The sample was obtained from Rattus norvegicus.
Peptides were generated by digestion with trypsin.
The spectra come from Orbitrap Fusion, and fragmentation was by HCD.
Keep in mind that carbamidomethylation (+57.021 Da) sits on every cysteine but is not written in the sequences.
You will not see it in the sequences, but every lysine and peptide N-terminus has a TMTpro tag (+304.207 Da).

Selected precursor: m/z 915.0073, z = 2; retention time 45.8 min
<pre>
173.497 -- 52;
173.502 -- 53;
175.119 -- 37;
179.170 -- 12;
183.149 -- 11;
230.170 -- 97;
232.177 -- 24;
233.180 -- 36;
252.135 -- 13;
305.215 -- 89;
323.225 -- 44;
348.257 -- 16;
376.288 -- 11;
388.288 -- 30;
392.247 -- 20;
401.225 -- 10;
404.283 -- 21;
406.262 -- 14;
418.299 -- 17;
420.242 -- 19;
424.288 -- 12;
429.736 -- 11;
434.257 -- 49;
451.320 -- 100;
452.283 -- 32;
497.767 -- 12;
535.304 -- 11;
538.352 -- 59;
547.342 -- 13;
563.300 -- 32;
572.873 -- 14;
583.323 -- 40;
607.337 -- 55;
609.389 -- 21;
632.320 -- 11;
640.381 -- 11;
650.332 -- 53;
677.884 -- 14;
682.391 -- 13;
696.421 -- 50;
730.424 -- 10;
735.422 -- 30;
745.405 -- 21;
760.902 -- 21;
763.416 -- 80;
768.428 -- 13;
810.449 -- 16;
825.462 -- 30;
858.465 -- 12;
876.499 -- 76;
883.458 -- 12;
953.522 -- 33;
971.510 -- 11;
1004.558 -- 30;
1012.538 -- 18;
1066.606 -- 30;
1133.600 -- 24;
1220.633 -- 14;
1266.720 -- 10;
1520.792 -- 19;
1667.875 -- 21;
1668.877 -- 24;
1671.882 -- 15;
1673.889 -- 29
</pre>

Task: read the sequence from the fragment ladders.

The precursor at m/z 915.0073 with charge 2+ has a neutral mass of 1828.000 Da.

The y series is read from the C-terminus and starts from water plus a proton (19.018):
y1 451.320: +432.302 = K(+304.21)
y2 538.352: +87.032 = S
y3 609.389: +71.037 = A
y4 696.421: +87.032 = S
y5 825.462: +129.041 = E
y6 953.522: +128.060 = Q
y7 1066.606: +113.084 = L/I
y9 1266.720: +200.114 = a gap (could be L/I + S, or T + V, in either order)
Interval from the last y ion to the full peptide (MH+): 562.29 = a mass that would fit E + E, after taking off the terminal +304.21

Starting from a proton (1.007), the b series reads from the N-terminus:
b1 434.257: +433.250 = E with the terminal +304.21
b2 563.300: +129.043 = E
b3 650.332: +87.032 = S
b4 763.416: +113.084 = L/I
b5 876.499: +113.083 = L/I
b6 1004.558: +128.059 = Q
b7 1133.600: +129.042 = E
b8 1220.633: +87.033 = S
From the end of the b ladder to the whole peptide (MH+, less water): 590.36 = residues not identified by this step

Peptide match EESLIQESASK; calc. mass 1828.008 Da. Note that the steps do not separate L from I.

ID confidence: secure
Peak assignments:
y1 451.320
y2 538.352
y3 609.389
y4 696.421
y5 825.462
y6 953.522
y7 1066.606
y9 1266.720
b1 434.257
b2 563.300
b3 650.332
b4 763.416
b5 876.499
b6 1004.558
b7 1133.600
b8 1220.633
b3-H2O 632.320
b4-H2O 745.405
a1 406.262
a2 535.304
a4 735.422
cleaved tag 305.215